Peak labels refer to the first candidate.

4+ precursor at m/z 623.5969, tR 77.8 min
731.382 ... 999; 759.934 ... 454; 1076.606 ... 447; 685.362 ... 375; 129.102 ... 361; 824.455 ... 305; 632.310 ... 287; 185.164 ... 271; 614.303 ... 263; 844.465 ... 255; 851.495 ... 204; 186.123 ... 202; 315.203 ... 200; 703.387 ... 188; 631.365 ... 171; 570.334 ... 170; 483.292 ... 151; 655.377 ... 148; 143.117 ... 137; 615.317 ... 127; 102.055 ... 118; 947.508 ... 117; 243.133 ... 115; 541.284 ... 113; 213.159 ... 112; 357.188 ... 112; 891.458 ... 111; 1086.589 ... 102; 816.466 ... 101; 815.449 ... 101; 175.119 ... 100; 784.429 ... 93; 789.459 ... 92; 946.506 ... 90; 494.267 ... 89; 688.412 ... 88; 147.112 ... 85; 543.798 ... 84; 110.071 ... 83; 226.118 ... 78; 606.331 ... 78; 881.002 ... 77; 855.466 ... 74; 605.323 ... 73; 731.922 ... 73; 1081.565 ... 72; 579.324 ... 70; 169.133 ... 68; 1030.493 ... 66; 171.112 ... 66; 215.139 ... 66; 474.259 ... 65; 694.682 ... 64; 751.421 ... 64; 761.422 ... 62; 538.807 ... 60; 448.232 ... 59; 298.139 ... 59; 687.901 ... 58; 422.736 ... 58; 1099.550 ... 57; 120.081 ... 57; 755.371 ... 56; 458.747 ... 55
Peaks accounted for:
147.112 → y1 +K
315.203 → y3 +PA
483.292 → y5 +PA
655.377 → y7 +TA
851.495 → y9 +PV
1076.606 → y11 +PQ
538.807 → y11²⁺
631.365 → y13²⁺ +GK
687.901 → y14²⁺ +L
759.934 → y16²⁺ +GS
824.455 → y17²⁺ +E
881.002 → y18²⁺ +I
448.232 → b4
632.310 → b6 +PS
731.382 → b7 +V
844.465 → b8 +I
422.736 → b8²⁺
129.102 → y1-H2O
751.421 → y16-NH3²⁺
815.449 → y17-H2O²⁺
614.303 → b6-H2O
357.188 → b7-H2O²⁺
1099.550 → b11-H2O
703.387 → a7
816.466 → a8
143.117 → internal LG-CO
171.112 → internal LG
185.164 → internal VI-CO
186.123 → internal GK
213.159 → internal VI
215.139 → internal IE-CO
226.118 → internal PQ
243.133 → internal IE
102.055 → imm. E
120.081 → imm. F
Suggested sequence: RGFSPSVIEGSLGKPQPVTAPAPAK
Confidence: uncertain
Other possibilities: RGFSPSVIEGSLGKPQPVATPAPAK (outside chance); RGFSPSVIEGSLGKPQPIASPAPAK (outside chance)
Another sequence also explains some of the peaks.
Observed mass: 2490.358 Da
Further peaks fit a co-eluting peptide: VPAAIHVTPEAVDGGPIAR (3+, m/z 624.01): y1 175.119, y6 570.334, y7 685.362, b7 688.412, y8 784.429, b8 789.459, y9 855.466, y11 1081.565, b11 1086.589

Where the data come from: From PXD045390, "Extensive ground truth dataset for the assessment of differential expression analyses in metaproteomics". A ground-truth metaproteomics dataset built to benchmark statistical methods for differential protein abundance. Six microbes were grown in biological quadruplicate under one or two conditions (temperature, light, medium, or closely related strains) and their peptides were mixed at defined ratios into three background matrices (mouse feces, sterile corn root, gnotobiotic mouse feces), giving 13 mixes of different complexity in quadruplicate; pure cultures were also measured. Protease: trypsin. Mass spectrometer Orbitrap Exploris 480, fragmentation HCD.